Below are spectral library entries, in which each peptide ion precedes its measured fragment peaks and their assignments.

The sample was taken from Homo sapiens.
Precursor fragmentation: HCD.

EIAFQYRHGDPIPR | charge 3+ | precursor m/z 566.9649
482.310, 1000 (y4)
215.140, 366 (a2)
183.150, 294
975.446, 291
728.878, 249 (y12^2+)
922.455, 236
120.081, 183 (Imm-F)
904.414, 161
211.145, 141
197.129, 130
793.412, 114
757.340, 114
619.825, 109 (y10^2+)
1035.538, 105
693.361, 99 (y11^2+)
255.146, 97 (y2-NH3)
623.308, 97
272.173, 96 (y2)
629.282, 83
555.797, 73 (y9^2+)
243.135, 67 (b2)
340.187, 64
552.269, 60
722.380, 58
560.962, 57 (parent-H2O^3+)
411.225, 56
129.066, 49
175.120, 46 (y1)
600.286, 43 (b10-H2O^2+)
110.072, 43 (Imm-H)
191.119, 43 (AF-CO internal)
296.161, 42 (b3-H2O)
129.103, 36
276.159, 35
258.146, 34
387.188, 33
791.420, 32 (y7)
486.254, 31 (y12^3+)
219.114, 30 (AF internal)
225.124, 30 (b2-H2O)
405.200, 30
170.118, 29
740.312, 29
462.577, 28 (y11^3+)
314.172, 23 (b3)
958.417, 23
654.362, 23 (y6)
720.366, 22 (y12-NH3^2+)
147.113, 22
474.266, 22 (y8^2+)
611.321, 22
452.709, 21
466.216, 21 (RHGD internal)
903.469, 21
500.259, 19
666.339, 18
310.116, 18 (HGD internal)
488.226, 16
276.134, 15 (FQ internal)
415.236, 15
212.145, 15
130.087, 14
685.353, 14
300.156, 14
ID confidence: confident, 99%

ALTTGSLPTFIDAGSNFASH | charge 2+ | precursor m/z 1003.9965
1363.627, 1000 (y13)
513.268, 595 (b6-H2O)
608.336, 553
626.350, 440 (b7-H2O)
905.373, 434 (y9)
185.128, 388 (b2)
495.256, 372
925.514, 364
1226.674, 350
790.346, 321 (y8)
719.306, 297 (y7)
173.128, 277 (SL-CO internal)
156.077, 185 (y1)
1113.589, 178
138.055, 172
201.124, 163 (SL internal)
682.820, 163
442.230, 157
243.109, 157 (y2)
531.280, 153 (b6)
314.148, 147 (y3)
110.072, 146 (Imm-H)
590.324, 137
185.092, 135
120.082, 134 (Imm-F)
369.211, 130 (b4-H2O)
424.218, 128
126.055, 123
157.134, 118 (a2)
286.177, 117 (b3)
662.287, 114 (y6)
199.182, 114
351.205, 113
1027.580, 113
599.333, 112
1346.595, 112 (y13-NH3)
1150.871, 111
477.246, 111
137.115, 110
1165.552, 110
644.355, 108 (b7)
276.134, 103
136.076, 102
955.514, 99
574.430, 99
213.160, 93
125.357, 91
240.133, 89
263.976, 89
649.571, 88
400.184, 88
133.709, 86
117.609, 83
286.871, 83
470.224, 82
137.104, 81
152.362, 78
ID confidence: confident, 99%

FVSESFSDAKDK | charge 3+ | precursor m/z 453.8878
120.081, 1000 (Imm-F)
219.150, 654 (a2)
897.433, 348 (y8)
663.333, 341 (y6)
217.083, 318 (SE internal)
189.088, 288 (SE-CO internal)
129.103, 147 (y1-H2O)
810.403, 140 (y7)
461.274, 127 (y4)
207.114, 115 (SF-CO internal)
557.260, 112 (y10^2+)
576.303, 104 (y5)
247.146, 100 (b2)
286.104, 95 (SES-H2O internal)
304.114, 94 (SES internal)
154.050, 79
449.220, 70 (y8^2+)
229.119, 69
147.114, 67 (y1)
262.141, 65 (y2)
390.238, 62 (y3)
504.737, 60 (y9-H2O^2+)
130.087, 57 (y1-NH3)
126.056, 56
171.077, 54
465.961, 54
235.108, 50 (SF internal)
239.163, 50
751.325, 43
548.253, 41 (y10-H2O^2+)
199.072, 38 (SE-H2O internal)
200.140, 38 (AK internal)
645.323, 36 (y6-H2O)
464.968, 34
183.113, 30
231.140, 30 (y4^2+)
517.225, 29
440.215, 29 (y8-H2O^2+)
1026.479, 28 (y9)
315.167, 27 (DAK internal)
879.411, 22
405.705, 18 (y7^2+)
187.108, 17 (y3-NH3^2+)
110.072, 16
338.135, 16
209.093, 16
445.244, 16
455.968, 15
189.104, 15
607.299, 14
372.225, 14 (y3-H2O)
792.413, 14
514.240, 14
333.179, 13
405.179, 13
967.397, 13
239.088, 13
159.113, 13
433.175, 13
217.104, 13
298.142, 13
144.066, 12
374.904, 12
338.884, 12
ID confidence: confident, 99%

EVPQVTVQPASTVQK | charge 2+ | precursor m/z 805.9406
730.410, 1000 (y7)
226.119, 996 (PQ internal)
325.187, 792 (VPQ internal)
1058.581, 482 (y10)
841.444, 381 (y8-NH3)
692.390, 373 (y13^2+ 13C)
858.477, 371 (y8)
1157.650, 326 (y11)
691.890, 274 (y13^2+)
653.365, 223 (PQVTVQ internal)
1158.671, 217
957.547, 212 (y9)
297.194, 113
408.226, 104
553.299, 97 (b5)
436.221, 94 (b4-H2O)
508.291, 89
507.289, 83
535.293, 82 (b5-H2O)
525.307, 81 (a5)
475.286, 81 (y4)
426.237, 80 (PQVT internal)
1246.953, 79
654.358, 75 (b6)
497.307, 73
405.483, 70
275.171, 62 (y2)
587.005, 61
201.123, 58 (a2)
390.510, 55
115.087, 49
147.113, 46 (y1)
144.902, 38
179.129, 38
151.939, 34
129.102, 33 (y1-H2O)
131.274, 29
ID confidence: confident, 99%